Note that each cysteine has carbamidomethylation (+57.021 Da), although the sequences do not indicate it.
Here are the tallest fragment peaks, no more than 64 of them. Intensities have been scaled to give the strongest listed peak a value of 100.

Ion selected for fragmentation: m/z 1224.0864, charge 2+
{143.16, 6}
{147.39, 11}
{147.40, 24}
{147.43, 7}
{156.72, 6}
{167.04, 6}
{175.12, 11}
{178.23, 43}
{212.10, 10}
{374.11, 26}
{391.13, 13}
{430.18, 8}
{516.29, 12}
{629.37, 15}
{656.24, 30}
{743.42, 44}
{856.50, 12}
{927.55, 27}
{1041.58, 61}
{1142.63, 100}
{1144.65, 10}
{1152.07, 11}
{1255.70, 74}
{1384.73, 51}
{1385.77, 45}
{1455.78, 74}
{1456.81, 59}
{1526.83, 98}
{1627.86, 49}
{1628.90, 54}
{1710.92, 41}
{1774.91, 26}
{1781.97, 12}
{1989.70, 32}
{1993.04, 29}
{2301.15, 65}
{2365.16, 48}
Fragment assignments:
| m/z | ion |
|---|---|
| 175.12 | y1 |
| 212.10 | internal PN |
| 374.11 | b3-NH3 |
| 391.13 | b3 |
| 430.18 | internal M[+15.9949]PNA |
| 516.29 | y4 |
| 629.37 | y5 |
| 656.24 | b6-NH3 |
| 743.42 | y6 |
| 856.50 | y7 |
| 927.55 | y8 |
| 1041.58 | y9 |
| 1142.63 | y10 |
| 1255.70 | y11 |
| 1384.73 | y12 |
| 1455.78 | y13 |
| 1526.83 | y14 |
| 1627.86 | y15 |
| 1710.92 | y16-CH4SO |
| 1774.91 | y16 |
| 1993.04 | y19-CH4SO |
Likeliest peptide: QDM[+15.9949]PNAM[+15.9949]TAAELTNALNLNNLR
How sure: firm, 99%
Modifications: oxidation on M3 and oxidation on M7 | Calculated monoisotopic mass: 2446.1581 Da | Precursor mass error: +0.1 ppm | Backbone bonds with an ion: 15 of 21 | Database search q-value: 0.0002 | Protein: ADP-ribosylation factor (LOC118271968, A0A2H1VE15) | Observed mass: 2446.158 Da

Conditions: The study covers Spodoptera frugiperda and Trichoplusia ni. The sample: strain: High Five; material: cells; extract: tryptic peptides, high pH reversed-phase prefractionated; method: MaxQuant Andromeda peak list, HCD FTMS. The protein sample was treated with trypsin for digestion. Fragment peaks have been charge-reduced to 1+ wherever their charge could be determined.